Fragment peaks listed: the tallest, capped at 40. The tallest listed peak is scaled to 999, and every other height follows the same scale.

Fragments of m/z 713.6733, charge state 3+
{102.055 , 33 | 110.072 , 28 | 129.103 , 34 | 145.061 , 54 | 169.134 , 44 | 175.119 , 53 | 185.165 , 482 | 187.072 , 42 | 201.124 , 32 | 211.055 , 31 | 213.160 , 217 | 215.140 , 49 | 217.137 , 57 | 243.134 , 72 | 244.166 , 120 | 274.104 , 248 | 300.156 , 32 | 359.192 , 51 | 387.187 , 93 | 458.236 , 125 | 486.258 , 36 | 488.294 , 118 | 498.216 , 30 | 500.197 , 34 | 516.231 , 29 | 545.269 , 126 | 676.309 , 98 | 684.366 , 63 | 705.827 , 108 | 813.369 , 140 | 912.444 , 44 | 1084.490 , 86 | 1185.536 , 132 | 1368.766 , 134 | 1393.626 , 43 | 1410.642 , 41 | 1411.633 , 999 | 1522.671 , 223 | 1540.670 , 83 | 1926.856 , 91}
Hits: {"VLSGEIEPQ[Deamidated]TGDVHMSPGER": "low", "VLSGEIEPQTGDVHMSPGER isolated at M+1": "very low"}
Observed mass: 2137.998 Da
Fragment assignments under the best match: 102.055 immonium E, 110.072 immonium H, 145.061 int SG, 175.119 y1, 185.165 a2, 187.072 int GE, 201.124 int LS, 213.160 b2, 215.140 int EI-CO, 243.134 int EI, 274.104 int SGE, 300.156 int GEI, 387.187 int LSGE, 458.236 y4, 486.258 b5, 500.197 int PQ[Deamidated]TGD, 545.269 y5, 676.309 y6, 813.369 y7, 912.444 y8, 1084.490 y10, 1185.536 y11, 1393.626 y13-H2O, 1411.633 y13, 1522.671 y14-H2O, 1540.670 y14, 1926.856 y18

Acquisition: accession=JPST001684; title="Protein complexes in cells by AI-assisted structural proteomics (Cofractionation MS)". Taxonomy: Bacillus subtilis subsp. subtilis str. 168. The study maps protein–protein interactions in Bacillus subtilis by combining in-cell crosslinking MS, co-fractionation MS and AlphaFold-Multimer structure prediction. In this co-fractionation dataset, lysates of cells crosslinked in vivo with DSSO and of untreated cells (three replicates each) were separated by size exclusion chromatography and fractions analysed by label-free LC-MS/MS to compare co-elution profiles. Peptides were generated by digestion with trypsin. Spectra were acquired on Q Exactive.